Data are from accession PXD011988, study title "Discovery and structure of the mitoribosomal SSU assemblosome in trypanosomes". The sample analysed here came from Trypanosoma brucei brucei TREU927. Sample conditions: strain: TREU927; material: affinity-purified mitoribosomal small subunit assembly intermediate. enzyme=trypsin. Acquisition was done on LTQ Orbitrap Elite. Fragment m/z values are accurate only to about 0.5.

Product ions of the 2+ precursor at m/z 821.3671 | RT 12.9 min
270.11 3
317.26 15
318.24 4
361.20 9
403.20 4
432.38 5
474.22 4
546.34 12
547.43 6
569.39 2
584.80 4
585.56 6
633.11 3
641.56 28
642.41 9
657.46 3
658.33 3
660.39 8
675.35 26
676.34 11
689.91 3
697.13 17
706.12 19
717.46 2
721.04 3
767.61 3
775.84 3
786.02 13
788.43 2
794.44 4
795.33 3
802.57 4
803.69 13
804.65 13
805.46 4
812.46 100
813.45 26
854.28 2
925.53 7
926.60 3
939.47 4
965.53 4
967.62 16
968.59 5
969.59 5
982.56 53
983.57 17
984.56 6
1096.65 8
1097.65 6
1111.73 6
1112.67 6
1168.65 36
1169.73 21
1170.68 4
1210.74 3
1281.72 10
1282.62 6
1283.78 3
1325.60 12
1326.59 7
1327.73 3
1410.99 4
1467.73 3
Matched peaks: y3+ = 317.26, y4+ = 432.38, y5+ = 546.34, y6+ = 675.35, y8+ = 925.53, y9+ = 982.56, y10+ = 1111.73, y11+ = 1168.65, y11++ = 584.80, y12+ = 1281.72, y12++ = 641.56, y13++ = 706.12, y14++ = 786.02, b3+ = 361.20, b4+ = 474.22, b6+ = 660.39, b7+ = 717.46, b9+ = 967.62, b10+ = 1096.65, b11+ = 1210.74, b12+ = 1325.60, b14+ = 1467.73, y6-H2O+ = 657.46, y7-H2O+ = 794.44, y9-NH3+ = 965.53, y13-H2O++ = 697.13, a9+ = 939.47, y5+ 13C = 547.43, y6+ 13C = 676.34, y8+ 13C = 926.60, b9+ 13C = 968.59, y9+ 13C = 983.57, b10+ 13C = 1097.65, y11+ 13C = 1169.73, y12+ 13C = 1282.62, b12+ 13C = 1326.59
First choice: AC[+57.0215]ELGEGLHENDAAR
Probability: 0.99
Modifications: carbamidomethylation on C2; Precursor mass error: -1.0 ppm; Share of listed intensity explained: 63%; Bonds covered: 12 of 14; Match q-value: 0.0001; Protein: Uncharacterized protein (25N14.60, Q586L4); Species: Trypanosoma brucei